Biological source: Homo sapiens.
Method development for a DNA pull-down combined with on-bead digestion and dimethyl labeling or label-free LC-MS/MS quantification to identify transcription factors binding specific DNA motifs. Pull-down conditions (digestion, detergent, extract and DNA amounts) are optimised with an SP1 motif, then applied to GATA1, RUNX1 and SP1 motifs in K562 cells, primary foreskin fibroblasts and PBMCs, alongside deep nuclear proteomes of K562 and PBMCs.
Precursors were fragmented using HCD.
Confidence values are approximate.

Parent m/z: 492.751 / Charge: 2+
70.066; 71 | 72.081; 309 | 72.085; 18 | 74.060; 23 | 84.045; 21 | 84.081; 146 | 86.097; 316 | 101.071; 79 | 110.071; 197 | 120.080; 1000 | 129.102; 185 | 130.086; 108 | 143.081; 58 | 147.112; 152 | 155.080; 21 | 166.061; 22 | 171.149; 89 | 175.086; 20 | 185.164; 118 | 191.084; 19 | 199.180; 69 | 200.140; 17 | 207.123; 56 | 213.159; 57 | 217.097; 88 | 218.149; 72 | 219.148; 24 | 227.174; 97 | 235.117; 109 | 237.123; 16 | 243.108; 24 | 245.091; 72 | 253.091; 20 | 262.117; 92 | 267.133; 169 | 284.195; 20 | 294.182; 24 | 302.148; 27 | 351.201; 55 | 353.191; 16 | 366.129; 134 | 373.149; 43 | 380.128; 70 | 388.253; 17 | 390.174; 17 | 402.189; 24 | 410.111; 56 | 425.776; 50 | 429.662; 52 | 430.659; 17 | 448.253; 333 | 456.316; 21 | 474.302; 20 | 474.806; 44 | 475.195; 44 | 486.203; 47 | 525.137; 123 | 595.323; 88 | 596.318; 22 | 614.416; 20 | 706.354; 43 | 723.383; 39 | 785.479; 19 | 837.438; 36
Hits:
- FNQFPGFK 99%
Monoisotopic mass: 983.4865 Da
Bond coverage: 7 of 7
Precursor neutral mass: 983.487 Da
Residues whose order the peaks leave open: none
Assignments:
Imm-P: 70.066
Imm-Q-NH3: 84.045
Imm-K-NH3: 84.081
Imm-Q: 101.071
Imm-F: 120.080
y1-H2O: 129.102
y1-NH3: 130.086
y1: 147.112
b2-NH3: 245.091
b2: 262.117
y2: 294.182
int FPG: 302.148
y3: 351.201
b3-NH3: 373.149
b3: 390.174
y4: 448.253
y5: 595.323
y6-NH3: 706.354
y6: 723.383
y7: 837.438